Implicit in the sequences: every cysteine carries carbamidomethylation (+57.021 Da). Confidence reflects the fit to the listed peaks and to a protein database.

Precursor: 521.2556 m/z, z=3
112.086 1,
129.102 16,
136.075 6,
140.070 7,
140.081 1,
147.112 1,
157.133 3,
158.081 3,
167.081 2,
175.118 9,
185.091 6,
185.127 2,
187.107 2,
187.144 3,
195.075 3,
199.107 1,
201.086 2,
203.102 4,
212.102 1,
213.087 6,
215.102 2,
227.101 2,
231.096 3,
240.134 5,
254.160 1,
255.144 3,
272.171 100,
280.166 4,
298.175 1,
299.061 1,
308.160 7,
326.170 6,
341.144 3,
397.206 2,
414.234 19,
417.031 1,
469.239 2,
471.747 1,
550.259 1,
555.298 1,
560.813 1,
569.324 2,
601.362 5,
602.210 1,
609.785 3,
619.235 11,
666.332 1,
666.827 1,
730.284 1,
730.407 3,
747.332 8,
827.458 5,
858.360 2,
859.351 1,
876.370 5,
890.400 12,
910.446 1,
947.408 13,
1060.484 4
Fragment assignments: y(1) at 175.118 | y(2) at 272.171 | y(4) at 550.259 | y(7) at 890.400 | y(10)^2 at 609.785 | y(11)^2 at 666.332 | b(2) at 231.096 | y(2)-H2O at 254.160 | y(2)-NH3 at 255.144 | b(2)-H2O at 213.087 | b(3)-H2O at 326.170 | b(4)-H2O at 397.206 | a(2) at 203.102 | int LA-CO at 157.133 | int LA at 185.127 | int AE at 201.086 | int PN at 212.102 | int PNE at 341.144 | int EKPN at 469.239 | int PNEYD at 619.235 | immonium R-NH3 at 112.086 | immonium Y at 136.075
Likeliest peptide: ETLAEKPNEYDPR
P(correct): 0.99
Molecular formula: C67H104N18O25
Precursor mass error: +1.9 ppm
Explained intensity: 56%
Bond coverage: 6 of 12
Protein match: Fructose-bisphosphate aldolase (BATR1942_16520, A0ABN3ZGP5)
Organism: Bacillus atrophaeus
Measured neutral mass: 1560.745 Da
Stretches of unproven order: E1-T2, A4-K6, P7-E9, Y10-D11

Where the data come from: The sample analysed here came from Bacillus atrophaeus ATCC 9372. Conditions of this sample: strain: ATCC 9372; material: spores; extract: SDS-PAGE single band, trypsin digest. Digestion of the proteins employed trypsin. Data were collected on Q Exactive HF.